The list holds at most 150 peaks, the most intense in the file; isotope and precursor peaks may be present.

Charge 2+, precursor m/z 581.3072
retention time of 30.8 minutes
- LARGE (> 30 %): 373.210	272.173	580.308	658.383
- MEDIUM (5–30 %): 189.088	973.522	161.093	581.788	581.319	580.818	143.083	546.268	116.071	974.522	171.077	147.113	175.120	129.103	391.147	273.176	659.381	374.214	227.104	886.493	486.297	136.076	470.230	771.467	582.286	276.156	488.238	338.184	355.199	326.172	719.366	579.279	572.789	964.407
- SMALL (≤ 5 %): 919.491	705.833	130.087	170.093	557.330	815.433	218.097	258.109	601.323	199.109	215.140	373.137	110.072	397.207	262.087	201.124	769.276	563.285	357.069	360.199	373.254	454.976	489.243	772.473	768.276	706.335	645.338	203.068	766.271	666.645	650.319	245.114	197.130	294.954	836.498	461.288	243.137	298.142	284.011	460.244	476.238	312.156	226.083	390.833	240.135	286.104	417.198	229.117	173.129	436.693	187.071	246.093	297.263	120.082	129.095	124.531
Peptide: STSDITAIPEK [99%]
PTMs: none
Formula: C49H84N12O20
Theoretical neutral mass: 1160.5925 Da
Matched intensity: 49%
Backbone bonds with an ion: 9 of 10
Labelled peaks: y1 (147.113), y2 (276.156), y3 (373.210), y4 (486.297), y5 (557.330), y6 (658.383), y7 (771.467), y8 (886.493), y9 (973.522), b2 (189.088), b4 (391.147), y1-H2O (129.103), y1-NH3 (130.087), y3-H2O (355.199), b2-H2O (171.077), b3-H2O (258.109), b4-H2O (373.137), a2 (161.093), prec-NH3²⁺ (572.789), internal-IT-H2O (197.130), internal-PE-CO (199.109), internal-DI-CO (201.124), internal-SD (203.068), internal-IT (215.140), internal-PE (227.104), internal-DI (229.117), internal-TSDI (417.198), y3 isotope (374.214), y6 isotope (659.381), y7 isotope (772.473), y9 isotope (974.522)

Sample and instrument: The origin of the sample is Homo sapiens. Precursors were fragmented using HCD.